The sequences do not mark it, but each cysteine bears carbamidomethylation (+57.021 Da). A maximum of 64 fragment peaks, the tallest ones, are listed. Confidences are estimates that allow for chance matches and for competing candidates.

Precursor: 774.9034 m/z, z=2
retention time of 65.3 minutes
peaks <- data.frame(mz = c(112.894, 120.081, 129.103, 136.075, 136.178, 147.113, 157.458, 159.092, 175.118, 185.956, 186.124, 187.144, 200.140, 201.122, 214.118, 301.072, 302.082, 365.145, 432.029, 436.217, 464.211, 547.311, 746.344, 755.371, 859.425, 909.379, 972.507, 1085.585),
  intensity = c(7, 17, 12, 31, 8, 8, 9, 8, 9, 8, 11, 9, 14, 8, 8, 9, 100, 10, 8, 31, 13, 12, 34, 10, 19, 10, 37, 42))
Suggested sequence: YSNVLLINQNENK [very high]
Formula: C67H109N19O23; Calculated mass: 1547.7944 Da; Error: -1.4 ppm; Matched intensity: 47%; Bond coverage: 6 of 12; Species: Liquorilactobacillus hordei; Measured neutral mass: 1547.792 Da; Residues whose order the peaks leave open: Y1-N3, N8-N12
What each peak is: 147.113 [y1] | 746.344 [y6] | 859.425 [y7] | 972.507 [y8] | 1085.585 [y9] | 365.145 [b3] | 464.211 [b4] | 129.103 [y1-18] | 436.217 [a4] | 136.075 [Y immonium]

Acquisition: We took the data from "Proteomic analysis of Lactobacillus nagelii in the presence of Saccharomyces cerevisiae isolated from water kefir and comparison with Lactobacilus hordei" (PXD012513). The sample: organism: Liquorilactobacillus hordei; strain: TMW 1.1822; material: whole culture cells; treatment: none (single culture); time: 10 hour; medium: water kefir medium. Digestion protease: trypsin. Peptides were fragmented with HCD and the spectra were recorded on Q Exactive HF.